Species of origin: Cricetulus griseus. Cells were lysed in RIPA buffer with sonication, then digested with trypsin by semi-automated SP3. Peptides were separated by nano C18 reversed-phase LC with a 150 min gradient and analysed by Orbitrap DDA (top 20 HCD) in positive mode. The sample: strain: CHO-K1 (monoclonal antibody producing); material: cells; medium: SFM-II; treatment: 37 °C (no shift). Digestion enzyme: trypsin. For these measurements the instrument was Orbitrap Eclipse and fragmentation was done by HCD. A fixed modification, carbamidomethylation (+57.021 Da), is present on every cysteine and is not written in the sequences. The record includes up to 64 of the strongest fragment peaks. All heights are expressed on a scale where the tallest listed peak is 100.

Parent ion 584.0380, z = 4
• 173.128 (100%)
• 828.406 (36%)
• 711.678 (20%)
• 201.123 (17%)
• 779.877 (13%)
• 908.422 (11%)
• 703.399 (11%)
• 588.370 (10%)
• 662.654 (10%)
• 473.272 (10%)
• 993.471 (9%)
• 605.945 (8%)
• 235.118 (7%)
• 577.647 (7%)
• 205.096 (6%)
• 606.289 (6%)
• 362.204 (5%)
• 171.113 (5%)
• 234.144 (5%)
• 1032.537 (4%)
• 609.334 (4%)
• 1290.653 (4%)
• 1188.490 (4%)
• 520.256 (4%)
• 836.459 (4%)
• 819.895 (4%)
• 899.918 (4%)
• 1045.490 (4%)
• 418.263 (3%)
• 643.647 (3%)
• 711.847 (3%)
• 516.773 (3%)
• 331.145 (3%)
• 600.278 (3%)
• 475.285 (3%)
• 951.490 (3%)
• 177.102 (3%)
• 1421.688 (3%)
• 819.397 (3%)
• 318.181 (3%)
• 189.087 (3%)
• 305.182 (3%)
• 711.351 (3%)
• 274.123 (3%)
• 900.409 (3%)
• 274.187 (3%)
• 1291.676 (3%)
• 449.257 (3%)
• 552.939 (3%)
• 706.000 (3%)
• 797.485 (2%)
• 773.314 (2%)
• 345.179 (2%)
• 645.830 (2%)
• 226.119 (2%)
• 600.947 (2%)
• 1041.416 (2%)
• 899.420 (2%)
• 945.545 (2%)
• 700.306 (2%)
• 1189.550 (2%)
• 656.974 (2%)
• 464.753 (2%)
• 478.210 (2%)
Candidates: {"SIFGICPHMTEDNKDLIQSK": "99%"}
PTMs: only the fixed ones; Calculated monoisotopic mass: 2332.1192 Da; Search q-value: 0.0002; Neutral mass: 2332.123 Da; Specificity: one end was not made by the enzyme
What each peak is:
• 173.128 (100%) = a2
• 828.406 (36%) = y14++
• 711.678 (20%) = y18+++
• 201.123 (17%) = b2
• 779.877 (13%) = y13++
• 908.422 (11%) = y15++
• 703.399 (11%) = y6
• 588.370 (10%) = y5
• 662.654 (10%) = y17+++
• 473.272 (10%) = y8++
• 993.471 (9%) = y17++
• 605.945 (8%) = y15+++
• 235.118 (7%) = internal PH
• 577.647 (7%) = unassigned
• 205.096 (6%) = internal FG
• 606.289 (6%) = unassigned
• 362.204 (5%) = y3
• 171.113 (5%) = internal GI
• 234.144 (5%) = y2
• 1032.537 (4%) = unassigned
• 609.334 (4%) = unassigned
• 1290.653 (4%) = y11
• 1188.490 (4%) = unassigned
• 520.256 (4%) = y13+++
• 836.459 (4%) = unassigned
• 819.895 (4%) = y14-NH3++
• 899.918 (4%) = y15-NH3++
• 1045.490 (4%) = unassigned
• 418.263 (3%) = unassigned
• 643.647 (3%) = y16+++
• 711.847 (3%) = y12++ M+1
• 516.773 (3%) = unassigned
• 331.145 (3%) = internal GIC
• 600.278 (3%) = unassigned
• 475.285 (3%) = y4
• 951.490 (3%) = unassigned
• 177.102 (3%) = internal FG-CO
• 1421.688 (3%) = y12
• 819.397 (3%) = y14-H2O++
• 318.181 (3%) = internal IFG
• 189.087 (3%) = unassigned
• 305.182 (3%) = unassigned
• 711.351 (3%) = y12++
• 274.123 (3%) = internal IC
• 900.409 (3%) = unassigned
• 274.187 (3%) = unassigned
• 1291.676 (3%) = unassigned
• 449.257 (3%) = unassigned
• 552.939 (3%) = unassigned
• 706.000 (3%) = unassigned
• 797.485 (2%) = unassigned
• 773.314 (2%) = unassigned
• 345.179 (2%) = y3-NH3
• 645.830 (2%) = y11++
• 226.119 (2%) = unassigned
• 600.947 (2%) = unassigned
• 1041.416 (2%) = unassigned
• 899.420 (2%) = y15-H2O++
• 945.545 (2%) = y8
• 700.306 (2%) = unassigned
• 1189.550 (2%) = unassigned
• 656.974 (2%) = unassigned
• 464.753 (2%) = y8-NH3++
• 478.210 (2%) = internal FGIC